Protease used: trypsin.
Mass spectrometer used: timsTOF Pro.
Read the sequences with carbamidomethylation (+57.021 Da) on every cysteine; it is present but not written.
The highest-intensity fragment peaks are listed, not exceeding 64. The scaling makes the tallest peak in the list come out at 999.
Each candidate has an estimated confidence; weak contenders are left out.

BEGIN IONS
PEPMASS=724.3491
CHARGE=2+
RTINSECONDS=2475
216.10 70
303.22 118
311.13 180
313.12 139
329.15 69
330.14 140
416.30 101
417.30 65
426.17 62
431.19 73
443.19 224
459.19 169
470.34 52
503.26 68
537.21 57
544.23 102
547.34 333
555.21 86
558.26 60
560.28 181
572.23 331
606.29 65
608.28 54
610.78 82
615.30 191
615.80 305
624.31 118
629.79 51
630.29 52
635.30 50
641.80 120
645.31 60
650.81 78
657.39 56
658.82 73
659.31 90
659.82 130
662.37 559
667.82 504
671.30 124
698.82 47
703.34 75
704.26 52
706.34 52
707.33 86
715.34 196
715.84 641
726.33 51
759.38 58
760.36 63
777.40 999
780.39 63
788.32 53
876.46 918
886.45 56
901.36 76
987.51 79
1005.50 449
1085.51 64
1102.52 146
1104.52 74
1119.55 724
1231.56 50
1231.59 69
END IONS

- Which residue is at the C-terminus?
  Arginine (R)

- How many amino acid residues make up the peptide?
  12 residues in total.

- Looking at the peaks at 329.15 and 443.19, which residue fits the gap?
  The gap equals 114.04 and corresponds to asparagine (N), which has a residue mass of 114.04.

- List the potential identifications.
  [+42.0106]-ASQNEVDDMIKR
How sure: confident, 99%

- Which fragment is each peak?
  777.40 (y6), 876.46 (y7), 1119.55 (y9), 715.84 (precursor-NH3²⁺), 662.37 (y5), 667.82 (y11²⁺), 1005.50 (y8), 547.34 (y4), 572.23 (b5), 615.80 (y10-NH3²⁺), 443.19 (b4), 715.34 (precursor-H2O²⁺), 615.30 (y10-H2O²⁺), 560.28 (y9²⁺), 311.13 (b3-H2O), 459.19 (int. SQNE), 1102.52 (y9-NH3), 330.14 (int. SQN), 671.30 (b6), 624.31 (y10²⁺), 303.22 (y2), 544.23 (a5), 416.30 (y3), 659.31 (y11-NH3²⁺), 555.21 (b5-NH3), 901.36 (b8), 658.82 (y11-H2O²⁺), 216.10 (int. SQ), 329.15 (b3), 503.26 (y8²⁺), 760.36 (y6-NH3), 426.17 (b4-NH3), 759.38 (y6-H2O)

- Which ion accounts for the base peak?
  m/z 777.40: y6, the last 6 residues (DDMIKR), charge 1+.

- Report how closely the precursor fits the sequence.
  theoretical_mz=724.3459; error=+4.4 ppm.